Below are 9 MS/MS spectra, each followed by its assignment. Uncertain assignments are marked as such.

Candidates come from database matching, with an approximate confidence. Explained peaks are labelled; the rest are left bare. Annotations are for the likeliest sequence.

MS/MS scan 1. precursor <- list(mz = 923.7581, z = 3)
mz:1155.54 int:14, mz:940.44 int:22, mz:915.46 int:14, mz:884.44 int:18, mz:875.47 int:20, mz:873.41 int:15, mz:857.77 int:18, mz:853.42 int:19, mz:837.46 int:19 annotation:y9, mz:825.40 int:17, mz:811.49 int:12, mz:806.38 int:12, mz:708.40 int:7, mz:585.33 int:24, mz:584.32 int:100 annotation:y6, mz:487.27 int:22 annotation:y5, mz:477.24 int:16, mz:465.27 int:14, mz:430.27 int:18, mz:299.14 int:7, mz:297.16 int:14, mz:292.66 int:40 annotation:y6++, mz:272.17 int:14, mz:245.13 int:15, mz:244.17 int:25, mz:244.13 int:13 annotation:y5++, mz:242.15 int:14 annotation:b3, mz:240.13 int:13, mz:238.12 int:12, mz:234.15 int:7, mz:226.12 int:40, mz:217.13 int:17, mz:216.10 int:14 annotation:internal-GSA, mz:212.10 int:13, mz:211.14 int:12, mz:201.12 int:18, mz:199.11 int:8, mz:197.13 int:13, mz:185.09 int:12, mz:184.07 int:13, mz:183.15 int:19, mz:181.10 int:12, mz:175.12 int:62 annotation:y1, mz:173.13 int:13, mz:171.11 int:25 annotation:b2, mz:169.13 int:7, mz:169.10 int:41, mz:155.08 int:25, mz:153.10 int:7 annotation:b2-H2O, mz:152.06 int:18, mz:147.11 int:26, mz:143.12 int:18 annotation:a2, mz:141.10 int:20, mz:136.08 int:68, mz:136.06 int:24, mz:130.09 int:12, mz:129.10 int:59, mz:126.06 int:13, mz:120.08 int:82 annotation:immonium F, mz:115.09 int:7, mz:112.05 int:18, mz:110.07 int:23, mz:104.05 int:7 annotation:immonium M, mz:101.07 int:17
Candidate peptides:
1. LGAVSGGSGWAFGSGMPMGGS[Phospho]PGVPPGSAR with an M+1 precursor	speculative
2. LGAVS[Phospho]GGSGWAFGSGMPMGGSPGVPPGSAR with an M+1 precursor	speculative
3. LGAVSGGS[Phospho]GWAFGSGMPMGGSPGVPPGSAR with an M+1 precursor	speculative

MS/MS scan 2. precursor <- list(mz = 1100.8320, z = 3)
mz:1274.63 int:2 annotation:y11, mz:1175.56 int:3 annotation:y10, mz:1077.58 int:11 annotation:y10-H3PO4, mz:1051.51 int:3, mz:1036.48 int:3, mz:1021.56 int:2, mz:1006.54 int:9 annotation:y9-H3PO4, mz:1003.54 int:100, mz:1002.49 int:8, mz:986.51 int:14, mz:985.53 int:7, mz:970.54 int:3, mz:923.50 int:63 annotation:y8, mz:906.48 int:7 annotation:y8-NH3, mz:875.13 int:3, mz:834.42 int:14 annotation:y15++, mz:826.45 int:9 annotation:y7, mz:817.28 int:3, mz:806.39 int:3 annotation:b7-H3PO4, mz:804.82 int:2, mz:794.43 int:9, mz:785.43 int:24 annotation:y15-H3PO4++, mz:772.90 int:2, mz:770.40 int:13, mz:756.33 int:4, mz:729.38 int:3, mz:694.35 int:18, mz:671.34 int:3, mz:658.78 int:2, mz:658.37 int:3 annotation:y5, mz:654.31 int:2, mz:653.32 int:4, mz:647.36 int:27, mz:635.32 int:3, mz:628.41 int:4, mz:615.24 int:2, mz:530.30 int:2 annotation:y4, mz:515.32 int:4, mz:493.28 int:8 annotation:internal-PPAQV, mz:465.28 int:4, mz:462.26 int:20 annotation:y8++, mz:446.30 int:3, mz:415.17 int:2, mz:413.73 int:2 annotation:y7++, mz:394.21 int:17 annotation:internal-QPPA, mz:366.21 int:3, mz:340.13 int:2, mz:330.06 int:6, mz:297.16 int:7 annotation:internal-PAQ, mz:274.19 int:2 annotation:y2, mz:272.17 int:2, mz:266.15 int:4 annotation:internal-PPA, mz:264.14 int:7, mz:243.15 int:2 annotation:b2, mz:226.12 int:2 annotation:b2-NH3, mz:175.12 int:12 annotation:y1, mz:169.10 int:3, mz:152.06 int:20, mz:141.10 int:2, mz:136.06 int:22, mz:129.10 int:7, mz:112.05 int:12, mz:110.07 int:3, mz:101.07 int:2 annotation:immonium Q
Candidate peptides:
1. KNS[Phospho]TLS[Phospho]ITSNANNQPPAQVAT[Phospho]PPAQQQVR	speculative
2. KNS[Phospho]T[Phospho]LSITSNANNQPPAQVAT[Phospho]PPAQQQVR	speculative
3. KNST[Phospho]LS[Phospho]ITSNANNQPPAQVAT[Phospho]PPAQQQVR	speculative
4. KNS[Phospho]TLSITS[Phospho]NANNQPPAQVAT[Phospho]PPAQQQVR	speculative

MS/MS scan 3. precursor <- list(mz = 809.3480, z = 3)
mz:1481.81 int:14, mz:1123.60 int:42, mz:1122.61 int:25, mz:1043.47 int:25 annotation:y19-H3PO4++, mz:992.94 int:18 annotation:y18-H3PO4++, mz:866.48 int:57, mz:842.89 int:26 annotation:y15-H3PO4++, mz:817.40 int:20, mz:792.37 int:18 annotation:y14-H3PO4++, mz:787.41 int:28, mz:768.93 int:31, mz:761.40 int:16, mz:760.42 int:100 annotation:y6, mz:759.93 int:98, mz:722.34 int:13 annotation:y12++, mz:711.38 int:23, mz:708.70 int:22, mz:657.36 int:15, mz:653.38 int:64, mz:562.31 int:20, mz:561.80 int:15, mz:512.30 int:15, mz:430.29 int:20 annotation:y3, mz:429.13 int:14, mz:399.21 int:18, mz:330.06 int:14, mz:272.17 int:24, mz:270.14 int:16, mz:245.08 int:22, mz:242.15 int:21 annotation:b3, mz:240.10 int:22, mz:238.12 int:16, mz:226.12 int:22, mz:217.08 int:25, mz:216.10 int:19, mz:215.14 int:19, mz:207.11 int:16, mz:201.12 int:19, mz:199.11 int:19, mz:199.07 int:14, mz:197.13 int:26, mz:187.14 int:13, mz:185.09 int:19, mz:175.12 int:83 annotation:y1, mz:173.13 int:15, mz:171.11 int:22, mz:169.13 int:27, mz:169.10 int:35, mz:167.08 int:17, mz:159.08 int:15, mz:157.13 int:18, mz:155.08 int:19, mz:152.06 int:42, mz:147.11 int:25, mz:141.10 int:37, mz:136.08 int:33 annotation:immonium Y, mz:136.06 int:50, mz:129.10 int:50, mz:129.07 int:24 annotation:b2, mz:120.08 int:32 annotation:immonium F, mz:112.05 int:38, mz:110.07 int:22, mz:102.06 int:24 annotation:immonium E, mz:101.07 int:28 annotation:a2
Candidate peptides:
1. GAITGNETAS[Phospho]NYGSFDNTDVRR with an M+1 precursor	fair
2. GAITGNETASNYGS[Phospho]FDNTDVRR with an M+1 precursor	speculative

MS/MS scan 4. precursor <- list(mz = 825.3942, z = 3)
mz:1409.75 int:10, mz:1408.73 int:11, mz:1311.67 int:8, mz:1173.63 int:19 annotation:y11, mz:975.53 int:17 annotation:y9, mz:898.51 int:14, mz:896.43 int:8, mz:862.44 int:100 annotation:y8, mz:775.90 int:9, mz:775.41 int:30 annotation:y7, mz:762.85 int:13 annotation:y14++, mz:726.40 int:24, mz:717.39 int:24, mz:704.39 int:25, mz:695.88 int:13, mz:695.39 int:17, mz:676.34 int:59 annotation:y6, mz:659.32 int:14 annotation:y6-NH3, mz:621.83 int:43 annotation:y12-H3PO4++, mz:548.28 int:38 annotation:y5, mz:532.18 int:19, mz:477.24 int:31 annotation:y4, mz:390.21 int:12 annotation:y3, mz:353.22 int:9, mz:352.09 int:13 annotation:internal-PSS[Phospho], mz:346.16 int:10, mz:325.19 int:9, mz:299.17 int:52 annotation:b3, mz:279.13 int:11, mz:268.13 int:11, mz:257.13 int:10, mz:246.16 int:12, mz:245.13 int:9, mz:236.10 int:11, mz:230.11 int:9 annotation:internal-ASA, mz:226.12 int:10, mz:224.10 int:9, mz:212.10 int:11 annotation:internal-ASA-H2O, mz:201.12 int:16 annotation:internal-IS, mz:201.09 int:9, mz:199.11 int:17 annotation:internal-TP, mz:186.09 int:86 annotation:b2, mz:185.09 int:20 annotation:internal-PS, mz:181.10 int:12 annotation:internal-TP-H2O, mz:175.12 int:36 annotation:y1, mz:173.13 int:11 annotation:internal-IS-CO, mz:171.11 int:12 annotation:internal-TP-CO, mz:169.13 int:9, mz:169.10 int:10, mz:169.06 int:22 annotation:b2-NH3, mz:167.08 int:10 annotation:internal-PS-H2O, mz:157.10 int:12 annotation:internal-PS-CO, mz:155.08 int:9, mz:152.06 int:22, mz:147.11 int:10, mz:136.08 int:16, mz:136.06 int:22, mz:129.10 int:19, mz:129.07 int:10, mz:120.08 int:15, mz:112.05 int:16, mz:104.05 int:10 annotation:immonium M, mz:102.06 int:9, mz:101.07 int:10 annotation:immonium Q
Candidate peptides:
1. GQLM[Oxidation]ASAATTPSS[Phospho]PTISVQASTNR with an M+2 precursor	fair
2. GQLM[Oxidation]ASAATTPS[Phospho]SPTISVQASTNR with an M+2 precursor	speculative

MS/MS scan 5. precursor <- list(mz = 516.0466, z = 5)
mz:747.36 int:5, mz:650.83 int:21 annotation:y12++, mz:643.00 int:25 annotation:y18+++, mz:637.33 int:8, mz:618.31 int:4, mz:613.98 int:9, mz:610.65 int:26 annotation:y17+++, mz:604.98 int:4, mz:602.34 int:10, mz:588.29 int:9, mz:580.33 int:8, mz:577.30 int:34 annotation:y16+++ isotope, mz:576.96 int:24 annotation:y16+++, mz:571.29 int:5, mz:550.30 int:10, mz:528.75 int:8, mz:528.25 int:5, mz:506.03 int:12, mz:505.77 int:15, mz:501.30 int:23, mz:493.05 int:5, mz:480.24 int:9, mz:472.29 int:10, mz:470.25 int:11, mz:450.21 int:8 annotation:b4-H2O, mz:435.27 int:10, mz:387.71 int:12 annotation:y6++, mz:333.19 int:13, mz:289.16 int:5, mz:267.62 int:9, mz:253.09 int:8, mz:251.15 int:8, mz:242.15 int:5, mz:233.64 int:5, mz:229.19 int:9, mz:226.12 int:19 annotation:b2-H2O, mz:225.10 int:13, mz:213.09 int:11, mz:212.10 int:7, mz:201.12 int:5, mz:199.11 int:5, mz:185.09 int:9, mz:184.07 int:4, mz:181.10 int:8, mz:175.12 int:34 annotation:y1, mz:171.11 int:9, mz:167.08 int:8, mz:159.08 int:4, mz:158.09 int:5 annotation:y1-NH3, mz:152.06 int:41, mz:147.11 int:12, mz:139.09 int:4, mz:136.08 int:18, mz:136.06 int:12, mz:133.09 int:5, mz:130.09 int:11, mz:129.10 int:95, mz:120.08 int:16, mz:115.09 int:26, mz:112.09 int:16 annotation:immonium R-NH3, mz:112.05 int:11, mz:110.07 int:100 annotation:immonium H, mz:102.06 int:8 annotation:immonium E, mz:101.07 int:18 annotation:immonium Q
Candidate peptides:
1. KDSHT[Phospho]PTSANRPGLGSDRVEQSR with an M+1 precursor	tentative
2. KDS[Phospho]HTPTSANRPGLGSDRVEQSR with an M+1 precursor	speculative
3. KDSHTPTS[Phospho]ANRPGLGSDRVEQSR with an M+1 precursor	speculative

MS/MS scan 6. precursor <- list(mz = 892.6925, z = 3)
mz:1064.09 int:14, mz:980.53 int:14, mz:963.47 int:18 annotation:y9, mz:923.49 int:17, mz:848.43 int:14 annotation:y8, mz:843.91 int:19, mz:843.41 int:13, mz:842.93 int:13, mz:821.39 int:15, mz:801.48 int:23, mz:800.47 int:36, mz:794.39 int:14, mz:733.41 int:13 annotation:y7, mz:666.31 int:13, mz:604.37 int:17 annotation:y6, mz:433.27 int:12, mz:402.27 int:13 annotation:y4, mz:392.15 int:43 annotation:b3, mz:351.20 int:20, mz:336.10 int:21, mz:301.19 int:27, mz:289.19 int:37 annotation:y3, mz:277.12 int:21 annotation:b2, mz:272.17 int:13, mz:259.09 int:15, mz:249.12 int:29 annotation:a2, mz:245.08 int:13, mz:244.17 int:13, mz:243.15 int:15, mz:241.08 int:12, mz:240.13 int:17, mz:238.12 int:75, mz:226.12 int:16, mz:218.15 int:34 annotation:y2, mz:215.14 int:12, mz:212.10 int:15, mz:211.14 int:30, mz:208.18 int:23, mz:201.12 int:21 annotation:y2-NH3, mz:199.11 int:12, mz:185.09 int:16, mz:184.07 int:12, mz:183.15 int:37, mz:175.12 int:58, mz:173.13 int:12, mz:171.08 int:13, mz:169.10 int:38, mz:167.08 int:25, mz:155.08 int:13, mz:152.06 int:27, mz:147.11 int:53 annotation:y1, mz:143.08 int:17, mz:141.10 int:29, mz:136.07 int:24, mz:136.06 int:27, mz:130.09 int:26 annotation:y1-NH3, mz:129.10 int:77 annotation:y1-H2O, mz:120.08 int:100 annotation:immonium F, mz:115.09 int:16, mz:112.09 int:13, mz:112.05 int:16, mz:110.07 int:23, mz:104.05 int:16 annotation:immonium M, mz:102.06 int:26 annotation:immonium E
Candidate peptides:
1. FEDMGFSGSIEEDS[Phospho]TDDETTLAAK with an M+1 precursor	tentative
2. FEDMGFSGSIEEDST[Phospho]DDETTLAAK with an M+1 precursor	speculative
3. FEDMGFS[Phospho]GSIEEDSTDDETTLAAK with an M+1 precursor	speculative
4. FEDMGFSGS[Phospho]IEEDSTDDETTLAAK with an M+1 precursor	speculative

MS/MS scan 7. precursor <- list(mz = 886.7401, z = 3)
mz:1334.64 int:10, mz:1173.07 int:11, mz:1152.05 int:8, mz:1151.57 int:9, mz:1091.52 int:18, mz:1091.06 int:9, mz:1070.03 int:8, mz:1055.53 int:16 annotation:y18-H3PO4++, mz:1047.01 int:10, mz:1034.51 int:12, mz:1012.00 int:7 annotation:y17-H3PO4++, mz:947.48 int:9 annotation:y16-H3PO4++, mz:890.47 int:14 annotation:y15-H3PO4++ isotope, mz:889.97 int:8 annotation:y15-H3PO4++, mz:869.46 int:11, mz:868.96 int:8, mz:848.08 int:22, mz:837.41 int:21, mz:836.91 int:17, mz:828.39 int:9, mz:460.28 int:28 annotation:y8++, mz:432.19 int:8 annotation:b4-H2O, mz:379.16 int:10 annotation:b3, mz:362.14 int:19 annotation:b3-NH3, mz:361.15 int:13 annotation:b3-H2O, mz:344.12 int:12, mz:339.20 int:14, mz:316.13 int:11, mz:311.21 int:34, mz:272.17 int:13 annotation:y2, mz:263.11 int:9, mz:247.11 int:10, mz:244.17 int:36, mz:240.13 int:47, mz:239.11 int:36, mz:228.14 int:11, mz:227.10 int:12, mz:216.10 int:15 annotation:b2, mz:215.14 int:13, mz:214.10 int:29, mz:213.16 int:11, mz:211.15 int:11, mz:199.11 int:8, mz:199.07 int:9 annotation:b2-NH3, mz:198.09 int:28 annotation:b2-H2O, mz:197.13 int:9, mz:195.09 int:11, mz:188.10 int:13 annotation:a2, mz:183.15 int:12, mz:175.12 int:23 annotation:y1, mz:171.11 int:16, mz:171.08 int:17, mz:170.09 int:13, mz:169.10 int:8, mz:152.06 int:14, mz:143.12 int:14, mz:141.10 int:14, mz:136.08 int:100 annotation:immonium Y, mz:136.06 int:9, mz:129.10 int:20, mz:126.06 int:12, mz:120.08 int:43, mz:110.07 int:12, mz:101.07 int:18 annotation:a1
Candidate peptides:
1. QSYASEDYENEVRS[Phospho]PPLPSRPR with an M+1 precursor	fair
2. QSYASEDYENEVRSPPLPS[Phospho]RPR with an M+1 precursor	speculative

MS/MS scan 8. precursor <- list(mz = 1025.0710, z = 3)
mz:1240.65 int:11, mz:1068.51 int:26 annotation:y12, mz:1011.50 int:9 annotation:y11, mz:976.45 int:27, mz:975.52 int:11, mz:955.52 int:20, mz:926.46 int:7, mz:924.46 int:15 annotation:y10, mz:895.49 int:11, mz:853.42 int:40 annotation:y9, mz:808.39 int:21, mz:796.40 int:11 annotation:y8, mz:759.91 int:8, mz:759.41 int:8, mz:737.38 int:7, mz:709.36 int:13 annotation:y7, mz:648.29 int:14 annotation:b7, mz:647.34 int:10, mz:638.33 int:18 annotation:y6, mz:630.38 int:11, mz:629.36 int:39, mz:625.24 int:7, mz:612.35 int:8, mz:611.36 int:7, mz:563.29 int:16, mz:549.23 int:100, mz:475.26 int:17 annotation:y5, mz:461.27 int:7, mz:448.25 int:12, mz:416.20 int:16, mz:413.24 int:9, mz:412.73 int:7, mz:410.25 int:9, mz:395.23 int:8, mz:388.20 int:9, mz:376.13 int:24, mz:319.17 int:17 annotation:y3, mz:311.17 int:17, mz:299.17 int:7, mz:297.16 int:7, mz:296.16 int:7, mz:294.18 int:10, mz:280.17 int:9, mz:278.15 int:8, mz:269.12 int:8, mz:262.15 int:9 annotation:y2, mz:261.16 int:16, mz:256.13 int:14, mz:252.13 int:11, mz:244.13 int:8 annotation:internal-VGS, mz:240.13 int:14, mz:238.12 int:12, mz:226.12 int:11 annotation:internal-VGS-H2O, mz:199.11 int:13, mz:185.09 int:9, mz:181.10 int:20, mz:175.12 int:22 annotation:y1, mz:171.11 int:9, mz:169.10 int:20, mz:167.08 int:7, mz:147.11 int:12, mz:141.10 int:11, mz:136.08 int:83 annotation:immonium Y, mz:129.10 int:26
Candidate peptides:
1. GSSSLDTPAYSDDDEGY[Phospho]YGSAGSAYGVGSR with an M+2 precursor	speculative
2. GSSSLDT[Phospho]PAYSDDDEGYYGSAGSAYGVGSR with an M+2 precursor	speculative
3. GSSSLDTPAYS[Phospho]DDDEGYYGSAGSAYGVGSR with an M+2 precursor	speculative
4. GSSSLDTPAYSDDDEGYY[Phospho]GSAGSAYGVGSR with an M+2 precursor	speculative

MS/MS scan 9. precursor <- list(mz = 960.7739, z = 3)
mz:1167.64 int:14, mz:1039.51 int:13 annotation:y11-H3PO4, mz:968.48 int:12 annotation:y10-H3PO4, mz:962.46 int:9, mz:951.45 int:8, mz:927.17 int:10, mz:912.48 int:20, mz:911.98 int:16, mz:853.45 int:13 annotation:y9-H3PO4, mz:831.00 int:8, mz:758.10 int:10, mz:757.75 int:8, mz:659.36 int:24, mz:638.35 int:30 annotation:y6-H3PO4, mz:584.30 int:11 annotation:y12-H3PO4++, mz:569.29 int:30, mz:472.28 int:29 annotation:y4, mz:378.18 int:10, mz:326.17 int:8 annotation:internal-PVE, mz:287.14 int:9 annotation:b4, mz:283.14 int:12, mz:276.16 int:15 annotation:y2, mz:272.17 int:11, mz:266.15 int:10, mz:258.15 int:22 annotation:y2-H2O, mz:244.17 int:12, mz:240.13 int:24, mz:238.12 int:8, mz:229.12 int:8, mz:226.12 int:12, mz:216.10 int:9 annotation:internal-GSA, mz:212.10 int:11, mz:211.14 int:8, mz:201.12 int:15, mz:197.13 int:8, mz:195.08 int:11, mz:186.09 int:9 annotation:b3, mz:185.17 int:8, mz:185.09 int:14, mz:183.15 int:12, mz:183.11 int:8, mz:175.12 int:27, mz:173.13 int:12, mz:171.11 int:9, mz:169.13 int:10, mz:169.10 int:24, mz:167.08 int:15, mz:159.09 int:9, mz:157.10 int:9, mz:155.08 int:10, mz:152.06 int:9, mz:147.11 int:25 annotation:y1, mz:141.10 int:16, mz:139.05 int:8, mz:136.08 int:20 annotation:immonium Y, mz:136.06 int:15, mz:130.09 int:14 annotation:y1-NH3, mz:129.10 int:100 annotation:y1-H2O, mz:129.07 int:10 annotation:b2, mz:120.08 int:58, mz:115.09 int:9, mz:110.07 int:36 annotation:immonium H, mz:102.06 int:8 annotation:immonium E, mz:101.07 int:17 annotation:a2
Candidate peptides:
1. GAGTNAASHLYDDDLLKADGSAPS[Phospho]PVEK with an M+1 precursor	good

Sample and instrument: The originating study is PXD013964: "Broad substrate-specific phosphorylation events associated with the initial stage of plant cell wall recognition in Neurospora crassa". Species sampled: Neurospora crassa. The protease here was trypsin. The instrument in this experiment was Q Exactive.